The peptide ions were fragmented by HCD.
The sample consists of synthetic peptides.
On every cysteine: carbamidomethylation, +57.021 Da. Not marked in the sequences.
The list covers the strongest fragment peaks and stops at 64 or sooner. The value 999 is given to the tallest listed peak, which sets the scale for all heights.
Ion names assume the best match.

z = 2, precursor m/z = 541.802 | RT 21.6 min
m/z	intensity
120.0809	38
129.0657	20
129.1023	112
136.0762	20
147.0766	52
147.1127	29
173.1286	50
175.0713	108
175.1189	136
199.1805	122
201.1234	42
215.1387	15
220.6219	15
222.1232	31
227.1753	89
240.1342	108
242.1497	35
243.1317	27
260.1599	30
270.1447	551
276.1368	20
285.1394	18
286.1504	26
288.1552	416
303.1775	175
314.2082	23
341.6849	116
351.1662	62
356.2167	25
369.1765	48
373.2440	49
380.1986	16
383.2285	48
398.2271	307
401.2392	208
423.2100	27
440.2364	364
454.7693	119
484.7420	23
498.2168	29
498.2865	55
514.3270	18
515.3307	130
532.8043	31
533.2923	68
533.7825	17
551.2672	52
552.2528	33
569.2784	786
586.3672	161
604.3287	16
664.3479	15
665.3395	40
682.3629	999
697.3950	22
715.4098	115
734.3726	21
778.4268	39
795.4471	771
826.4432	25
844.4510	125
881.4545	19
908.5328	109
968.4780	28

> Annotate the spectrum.
175.12,y1
303.18,y2
440.24,y3
569.28,y4
285.14,y4^2
682.36,y5
341.68,y5^2
795.45,y6
398.23,y6^2
908.53,y7
454.77,y7^2
498.29,y8^2
175.07,b2
288.16,b3
401.24,b4
514.33,b5
286.15,y2-NH3
423.21,y3-NH3
551.27,y4-H2O
552.25,y4-NH3
276.14,y4-H2O^2
664.35,y5-H2O
665.34,y5-NH3
778.43,y6-NH3
270.14,b3-H2O
383.23,b4-H2O
147.08,a2
260.16,a3
373.24,a4
533.29,precursor-NH3^2
173.13,int(SI-CO)
199.18,int(IL-CO)
201.12,int(SI)
215.14,int(IE-CO)
227.18,int(IL)
243.13,int(IE)
314.21,int(SIL)
356.22,int(LIE)

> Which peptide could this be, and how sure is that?
SSILIEHQR (0.99)